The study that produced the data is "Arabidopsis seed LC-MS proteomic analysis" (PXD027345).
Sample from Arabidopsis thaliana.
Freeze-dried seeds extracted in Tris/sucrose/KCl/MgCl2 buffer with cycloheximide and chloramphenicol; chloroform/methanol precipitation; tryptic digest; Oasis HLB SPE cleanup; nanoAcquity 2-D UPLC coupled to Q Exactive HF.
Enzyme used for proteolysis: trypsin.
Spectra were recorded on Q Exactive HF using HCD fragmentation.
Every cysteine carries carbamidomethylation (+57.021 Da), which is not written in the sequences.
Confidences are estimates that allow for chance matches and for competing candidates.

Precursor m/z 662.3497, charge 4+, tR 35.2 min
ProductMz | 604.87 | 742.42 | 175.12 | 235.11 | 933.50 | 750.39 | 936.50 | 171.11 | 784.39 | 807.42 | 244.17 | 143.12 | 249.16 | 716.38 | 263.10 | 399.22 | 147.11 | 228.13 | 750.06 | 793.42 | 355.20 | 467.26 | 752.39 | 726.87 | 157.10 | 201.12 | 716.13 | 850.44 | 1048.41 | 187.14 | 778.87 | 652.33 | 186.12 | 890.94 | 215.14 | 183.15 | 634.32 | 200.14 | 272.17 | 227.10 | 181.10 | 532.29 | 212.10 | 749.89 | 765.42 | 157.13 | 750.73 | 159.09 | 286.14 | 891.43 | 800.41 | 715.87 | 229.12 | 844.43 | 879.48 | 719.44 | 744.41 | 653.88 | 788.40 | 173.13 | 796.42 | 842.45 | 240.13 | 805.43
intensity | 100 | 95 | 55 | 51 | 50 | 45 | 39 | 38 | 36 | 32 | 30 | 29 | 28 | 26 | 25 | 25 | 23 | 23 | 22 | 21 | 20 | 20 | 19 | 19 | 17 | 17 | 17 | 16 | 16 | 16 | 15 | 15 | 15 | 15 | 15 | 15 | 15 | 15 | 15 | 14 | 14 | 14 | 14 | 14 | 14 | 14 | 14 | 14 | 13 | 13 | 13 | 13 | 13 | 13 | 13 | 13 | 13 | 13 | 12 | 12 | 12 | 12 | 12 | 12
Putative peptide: LGLDPEKINVN(+0.98)GGAM(+15.99)AIGHPLGATGAR (confidence 90%)
Mods: deamidation on N11 and oxidation on M15
Monoisotopic mass: 2645.3595 Da
Share of listed intensity explained: 35%
Protein: 3-ketoacyl-CoA thiolase 2, peroxisomal (PED1, Q56WD9)
Organism: Arabidopsis thaliana
Residues whose order the peaks leave open: L1-G2, P5-I8, N9-V10, G12-I17, P20-L21, G22-A26
Interpreted peaks: {"143.12": "a2", "171.11": "b2", "175.12": "y1", "286.14": "internal-GLD", "355.20": "internal-PEK", "399.22": "b4", "532.29": "y6", "726.87": "y16(2+)", "742.42": "y8", "750.06": "y23(3+)", "750.39": "y23(3+) isotope", "752.39": "y17-CH4SO(2+)", "784.39": "y17(2+)", "788.40": "y24(3+)", "879.48": "y9", "890.94": "y19(2+)", "936.50": "y10"}